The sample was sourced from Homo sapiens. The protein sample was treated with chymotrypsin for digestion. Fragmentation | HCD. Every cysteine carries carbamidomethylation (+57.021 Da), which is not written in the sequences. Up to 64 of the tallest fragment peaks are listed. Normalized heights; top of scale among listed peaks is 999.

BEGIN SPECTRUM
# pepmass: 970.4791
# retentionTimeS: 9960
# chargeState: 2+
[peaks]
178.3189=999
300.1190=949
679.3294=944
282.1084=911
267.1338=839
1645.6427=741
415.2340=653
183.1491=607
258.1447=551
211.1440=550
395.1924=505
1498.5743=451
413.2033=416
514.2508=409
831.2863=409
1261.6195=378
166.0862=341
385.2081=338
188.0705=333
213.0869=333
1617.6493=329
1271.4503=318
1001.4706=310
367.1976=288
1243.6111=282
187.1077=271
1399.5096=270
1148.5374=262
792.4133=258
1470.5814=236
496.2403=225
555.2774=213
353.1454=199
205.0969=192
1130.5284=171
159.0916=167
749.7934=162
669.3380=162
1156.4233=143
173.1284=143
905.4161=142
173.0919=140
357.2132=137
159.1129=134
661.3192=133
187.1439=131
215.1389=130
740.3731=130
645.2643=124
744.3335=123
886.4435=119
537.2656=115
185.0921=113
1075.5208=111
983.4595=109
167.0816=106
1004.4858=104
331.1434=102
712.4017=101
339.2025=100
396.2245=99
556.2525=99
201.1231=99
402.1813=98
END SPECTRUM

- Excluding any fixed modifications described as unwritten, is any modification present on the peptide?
  No modifications to list.

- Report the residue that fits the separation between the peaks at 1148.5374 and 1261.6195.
  Difference 113.0821, in line with leucine or isoleucine (L/I) (residue mass 113.0841).

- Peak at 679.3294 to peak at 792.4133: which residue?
  The peaks are 113.0839 apart, matching leucine or isoleucine (L/I) with residue mass 113.0841.

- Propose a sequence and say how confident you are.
  1. SVAVGCLAQDFLPDSITF (99%)

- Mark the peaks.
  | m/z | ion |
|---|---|
| 166.0862 | y1+ |
| 267.1338 | y2+ |
| 679.3294 | y6+ |
| 792.4133 | y7+ |
| 187.1077 | b2+ |
| 258.1447 | b3+ |
| 357.2132 | b4+ |
| 886.4435 | b9+ |
| 1001.4706 | b10+ |
| 1148.5374 | b11+ |
| 1261.6195 | b12+ |
| 661.3192 | y6-H2O+ |
| 339.2025 | b4-H2O+ |
| 396.2245 | b5-H2O+ |
| 556.2525 | b6-H2O+ |
| 669.3380 | b7-H2O+ |
| 740.3731 | b8-H2O+ |
| 983.4595 | b10-H2O+ |
| 1130.5284 | b11-H2O+ |
| 1243.6111 | b12-H2O+ |
| 159.1129 | a2+ |
| 282.1084 | internal-PDS-H2O |
| 300.1190 | internal-PDS |
| 331.1434 | internal-GCL |
| 402.1813 | internal-GCLA |
| 413.2033 | internal-LPDS |
| 514.2508 | internal-PDSIT |

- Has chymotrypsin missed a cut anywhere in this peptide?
  Missed sites: 2, after L7 and F11.

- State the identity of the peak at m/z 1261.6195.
  m/z 1261.6195 is due to b12+, that is, the first 12 residues (SVAVGCLAQDFL), charge 1+.